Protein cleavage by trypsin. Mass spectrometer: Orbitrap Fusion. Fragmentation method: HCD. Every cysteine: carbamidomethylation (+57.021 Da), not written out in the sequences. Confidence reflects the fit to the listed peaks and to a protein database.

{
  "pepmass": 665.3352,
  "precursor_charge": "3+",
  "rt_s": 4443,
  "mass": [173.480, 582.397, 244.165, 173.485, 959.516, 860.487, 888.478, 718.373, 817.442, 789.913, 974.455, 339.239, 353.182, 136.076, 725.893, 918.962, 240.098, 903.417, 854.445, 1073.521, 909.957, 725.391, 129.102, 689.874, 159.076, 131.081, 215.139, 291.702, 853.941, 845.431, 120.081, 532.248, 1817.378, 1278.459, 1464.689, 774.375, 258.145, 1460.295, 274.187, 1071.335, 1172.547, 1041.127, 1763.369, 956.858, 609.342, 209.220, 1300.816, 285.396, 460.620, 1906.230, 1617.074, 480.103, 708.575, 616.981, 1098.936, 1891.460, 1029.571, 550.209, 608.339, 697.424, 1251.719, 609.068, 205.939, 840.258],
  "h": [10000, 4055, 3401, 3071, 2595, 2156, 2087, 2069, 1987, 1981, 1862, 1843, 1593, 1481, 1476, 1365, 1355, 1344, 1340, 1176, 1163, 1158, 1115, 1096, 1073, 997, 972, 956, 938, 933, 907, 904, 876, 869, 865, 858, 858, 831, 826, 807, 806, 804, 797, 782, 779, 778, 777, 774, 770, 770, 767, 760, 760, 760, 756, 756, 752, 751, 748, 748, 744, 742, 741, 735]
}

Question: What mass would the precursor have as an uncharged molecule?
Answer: 1992.984 Da; that is (m/z − 1.00728) times 3.

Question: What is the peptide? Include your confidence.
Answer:
1. ASEQEAYNLQYDPLKPK, probability 0.99

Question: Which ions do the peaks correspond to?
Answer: {"129.102": "y1-H2O", "131.081": "a2", "136.076": "imm(Y)", "159.076": "b2", "244.165": "y2", "291.702": "y5^2+", "339.239": "internal PLK", "582.397": "y5", "608.339": "y10^2+", "689.874": "y11^2+", "697.424": "y6", "725.391": "y12^2+", "725.893": "y12^2+ 13C", "789.913": "y13^2+", "845.431": "y14-NH3^2+", "853.941": "y14^2+", "854.445": "y14^2+ 13C", "860.487": "y7", "909.957": "y15-NH3^2+"}

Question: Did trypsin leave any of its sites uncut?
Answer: None were missed.